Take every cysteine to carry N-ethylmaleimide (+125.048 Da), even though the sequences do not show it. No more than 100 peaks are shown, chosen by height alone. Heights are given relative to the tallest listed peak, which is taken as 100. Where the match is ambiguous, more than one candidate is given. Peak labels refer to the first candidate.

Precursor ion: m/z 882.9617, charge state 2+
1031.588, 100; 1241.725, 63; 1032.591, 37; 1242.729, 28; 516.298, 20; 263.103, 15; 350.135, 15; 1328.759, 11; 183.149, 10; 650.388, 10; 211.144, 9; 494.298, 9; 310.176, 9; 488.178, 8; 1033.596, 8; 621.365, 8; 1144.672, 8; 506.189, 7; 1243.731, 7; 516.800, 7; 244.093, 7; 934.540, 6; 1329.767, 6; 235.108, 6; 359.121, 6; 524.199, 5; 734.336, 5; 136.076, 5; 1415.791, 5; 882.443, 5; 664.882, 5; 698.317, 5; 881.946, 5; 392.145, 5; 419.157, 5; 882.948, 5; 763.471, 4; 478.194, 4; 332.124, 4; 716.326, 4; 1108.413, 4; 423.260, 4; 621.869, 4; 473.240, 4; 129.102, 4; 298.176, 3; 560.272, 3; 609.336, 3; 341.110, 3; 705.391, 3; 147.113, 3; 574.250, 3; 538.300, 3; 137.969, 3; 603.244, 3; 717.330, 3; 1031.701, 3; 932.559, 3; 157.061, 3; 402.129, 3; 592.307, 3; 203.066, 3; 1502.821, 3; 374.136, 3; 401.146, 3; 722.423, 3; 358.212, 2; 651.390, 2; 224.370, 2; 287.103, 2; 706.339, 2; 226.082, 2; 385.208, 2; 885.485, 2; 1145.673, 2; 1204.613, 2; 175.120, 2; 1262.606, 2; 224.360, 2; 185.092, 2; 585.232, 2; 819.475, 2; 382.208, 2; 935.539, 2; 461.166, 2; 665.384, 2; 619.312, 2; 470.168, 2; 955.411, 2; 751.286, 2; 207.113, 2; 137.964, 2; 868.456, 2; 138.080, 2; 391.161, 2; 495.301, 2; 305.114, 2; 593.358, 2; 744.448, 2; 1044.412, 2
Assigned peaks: 147.113 y1 +K, 310.176 y2 +Y, 423.260 y3 +L, 494.298 y4 +A, 650.388 y6 +GV, 763.471 y7 +L, 934.540 y9 +GN, 1031.588 y10 +P, 516.298 y10 2+, 1144.672 y11 +L, 1241.725 y12 +P, 621.365 y12 2+, 1328.759 y13 +S, 664.882 y13 2+, 1415.791 y14 +S, 1502.821 y15 +S, 263.103 b2 +FD, 350.135 b3 +S, 524.199 b5 +SS, 734.336 b7 +PL, 129.102 y1-H2O, 332.124 b3-H2O, 419.157 b4-H2O, 506.189 b5-H2O, 603.244 b6-H2O, 716.326 b7-H2O, 235.108 a2, 706.339 a7, 183.149 internal PL-CO, 185.092 internal SP, 203.066 internal DS, 211.144 internal PL, 298.176 internal SPL, 382.208 internal LPGN, 385.208 internal SSPL, 538.300 internal PGNLGV, 136.076 imm. Y, 495.301 y4 iso1, 516.800 y10 2+ iso1, 621.869 y12 2+ iso1, 651.390 y6 iso1, 665.384 y13 2+ iso1, 717.330 b7-H2O iso1, 935.539 y9 iso1, 1032.591 y10 iso1, 1033.596 y10 iso2, 1145.673 y11 iso1, 1242.729 y12 iso1, 1243.731 y12 iso2, 1329.767 y13 iso1
Proposed sequence: FDSSSPLPGNLGVALYK
Estimated probability: 99%
Monoisotopic mass: 1763.9094 Da
Mass error: -0.3 ppm
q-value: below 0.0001
Order taken from the database: F1-D2, G9-N10, G12-V13

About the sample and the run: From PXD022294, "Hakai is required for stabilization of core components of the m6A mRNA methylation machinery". Origin (species): Drosophila melanogaster. Sample details: strain: S2R+; material: cells; genotype: control knockdown (lacZ dsRNA). Peptides were produced with trypsin as the protease. Spectra from Q Exactive Plus, fragmentation method HCD.